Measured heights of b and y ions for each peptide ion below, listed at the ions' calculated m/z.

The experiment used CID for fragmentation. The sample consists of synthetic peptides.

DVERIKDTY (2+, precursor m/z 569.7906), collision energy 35
182.081|13 (y1)
215.103|12 (b2)
283.129|41 (y2)
320.171|1 (y5²⁺)
344.145|3 (b3)
371.216|5 (b6²⁺)
398.156|21 (y3)
398.222|21 (y6²⁺)
428.730|29 (b7²⁺)
462.743|15 (y7²⁺)
479.254|72 (b8²⁺)
500.246|28 (b4)
512.277|84 (y8²⁺)
526.251|23 (y4)
613.330|33 (b5)
639.335|10 (y5)
741.425|100 (b6)
795.436|14 (y6)
856.452|83 (b7)
924.479|26 (y7)
957.500|5 (b8)
1023.547|1 (y8)

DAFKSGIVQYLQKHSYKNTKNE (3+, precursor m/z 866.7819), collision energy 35
246.127|1 (y4²⁺)
262.103|2 (y2)
275.137|1 (b5²⁺)
303.148|1 (y5²⁺)
334.140|4 (b3)
360.190|1 (b7²⁺)
367.196|1 (y6²⁺)
390.198|2 (y3)
462.235|3 (b4)
473.753|1 (b9²⁺)
491.246|3 (y4)
492.243|1 (y8²⁺)
549.267|5 (b5)
555.285|1 (b10²⁺)
560.773|5 (y9²⁺)
605.289|5 (y5)
606.288|3 (b6)
611.827|1 (b11²⁺)
624.820|2 (y10²⁺)
675.856|1 (b12²⁺)
688.849|1 (y11²⁺)
719.372|5 (b7)
733.384|6 (y6)
739.904|1 (b13²⁺)
745.392|5 (y12²⁺)
808.433|3 (b14²⁺)
818.441|20 (b8)
826.923|4 (y13²⁺)
890.952|2 (y14²⁺)
896.447|7 (y7)
933.481|7 (b16²⁺)
940.487|22 (y15²⁺)
946.499|4 (b9)
983.479|22 (y8)
997.528|14 (b17²⁺)
1025.539|39 (y17²⁺)
1054.550|3 (b18²⁺)
1069.055|100 (y18²⁺)
1105.074|11 (b19²⁺)
1109.563|3 (b10)
1120.538|15 (y9)
1133.103|24 (y19²⁺)
1169.121|23 (b20²⁺)
1206.637|6 (y20²⁺)
1222.647|3 (b11)
1226.143|1 (b21²⁺)
1248.633|4 (y10)
1350.705|3 (b12)
1376.692|1 (y11)
1478.800|6 (b13)
1489.776|2 (y12)
1652.839|1 (y13)
1702.891|1 (b15)
1879.966|1 (y15)

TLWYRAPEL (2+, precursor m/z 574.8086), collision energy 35
215.139|18 (b2)
261.145|2 (y2)
293.171|1 (y5²⁺)
358.197|17 (y3)
396.214|1 (b6²⁺)
401.218|14 (b3)
429.234|8 (y4)
444.740|4 (b7²⁺)
467.743|100 (y7²⁺)
509.261|41 (b8²⁺)
524.285|3 (y8²⁺)
564.282|4 (b4)
585.336|11 (y5)
720.383|9 (b5)
748.399|33 (y6)
791.420|20 (b6)
888.473|1 (b7)
934.478|76 (y7)
1017.515|3 (b8)
1047.562|1 (y8)

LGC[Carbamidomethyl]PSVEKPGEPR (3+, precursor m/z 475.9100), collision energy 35
171.113|4 (b2)
175.119|1 (y1)
201.111|1 (y3²⁺)
229.622|1 (y4²⁺)
272.172|18 (y2)
278.148|4 (y5²⁺)
331.143|32 (b3)
342.195|2 (y6²⁺)
401.214|1 (y3)
406.717|2 (y7²⁺)
428.196|1 (b4)
436.221|1 (b8²⁺)
456.251|2 (y8²⁺)
458.236|1 (y4)
484.747|1 (b9²⁺)
499.767|4 (y9²⁺)
513.258|1 (b10²⁺)
515.228|1 (b5)
548.293|100 (y10²⁺)
555.289|10 (y5)
577.779|8 (b11²⁺)
614.297|3 (b6)
626.306|1 (b12²⁺)
628.309|32 (y11²⁺)
656.819|60 (y12²⁺)
683.383|1 (y6)
743.339|3 (b7)
812.426|1 (y7)
871.434|1 (b8)
911.495|1 (y8)
968.487|1 (b9)
998.527|1 (y9)
1095.579|1 (y10)

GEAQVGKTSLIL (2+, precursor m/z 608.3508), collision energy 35
187.071|2 (b2)
245.186|13 (y2)
258.108|4 (b3)
335.680|1 (b7²⁺)
337.726|1 (y6²⁺)
358.270|2 (y3)
366.237|1 (y7²⁺)
386.167|5 (b4)
386.203|5 (b8²⁺)
429.719|1 (b9²⁺)
445.302|1 (y4)
479.800|3 (y9²⁺)
485.235|25 (b5)
486.261|43 (b10²⁺)
515.319|6 (y10²⁺)
542.803|100 (b11²⁺)
546.350|3 (y5)
579.840|7 (y11²⁺)
670.352|9 (b7)
674.445|3 (y6)
731.466|33 (y7)
771.400|3 (b8)
830.535|11 (y8)
858.432|5 (b9)
958.593|1 (y9)
971.516|53 (b10)
1029.630|2 (y10)
1084.600|6 (b11)
1158.673|1 (y11)

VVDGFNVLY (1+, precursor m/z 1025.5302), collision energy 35
295.165|1 (y2)
314.171|1 (b3)
371.193|1 (b4)
394.234|1 (y3)
508.277|1 (y4)
518.261|1 (b5)
632.304|9 (b6)
655.345|1 (y5)
712.366|3 (y6)
731.372|47 (b7)
827.393|88 (y7)
844.456|100 (b8)
926.462|1 (y8)

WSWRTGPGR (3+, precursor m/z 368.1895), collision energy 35
165.100|13 (y3²⁺)
175.119|1 (y1)
193.611|3 (y4²⁺)
232.140|5 (y2)
244.135|2 (y5²⁺)
274.119|18 (b2)
308.653|3 (b4²⁺)
322.185|21 (y6²⁺)
329.193|74 (y3)
359.177|7 (b5²⁺)
386.215|12 (y4)
387.688|9 (b6²⁺)
415.225|100 (y7²⁺)
436.214|1 (b7²⁺)
458.741|79 (y8²⁺)
487.262|12 (y5)
616.299|1 (b4)
643.363|1 (y6)
717.347|1 (b5)
774.368|1 (b6)
829.443|1 (y7)

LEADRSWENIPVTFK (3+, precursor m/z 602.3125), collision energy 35
198.118|1 (y3²⁺)
243.134|12 (b2)
247.652|1 (y4²⁺)
293.153|1 (b5²⁺)
294.181|1 (y2)
296.179|3 (y5²⁺)
314.171|1 (b3)
395.229|1 (y3)
409.742|1 (y7²⁺)
429.709|3 (b7²⁺)
474.263|1 (y8²⁺)
494.230|7 (b8²⁺)
494.297|7 (y4)
551.252|17 (b9²⁺)
567.303|2 (y9²⁺)
585.299|9 (b5)
591.350|61 (y5)
607.794|1 (b10²⁺)
656.320|1 (b11²⁺)
672.331|2 (b6)
688.870|2 (y11²⁺)
704.434|3 (y6)
705.854|1 (b12²⁺)
746.383|6 (y12²⁺)
756.378|1 (b13²⁺)
781.902|100 (y13²⁺)
818.477|9 (y7)
829.912|1 (b14²⁺)
846.423|12 (y14²⁺)
858.410|2 (b7)
947.520|2 (y8)
987.453|3 (b8)
1101.496|4 (b9)
1133.599|1 (y9)
1214.580|2 (b10)
1220.631|1 (y10)
1410.701|1 (b12)

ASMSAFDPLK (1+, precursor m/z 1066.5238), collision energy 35
357.250|100 (y3)
377.149|3 (b4)
448.186|4 (b5)
472.277|22 (y4)
595.254|5 (b6)
619.345|19 (y5)
690.382|13 (y6)
710.281|18 (b7)
777.414|29 (y7)
807.334|3 (b8)
908.455|16 (y8)
920.418|26 (b9)
995.487|4 (y9)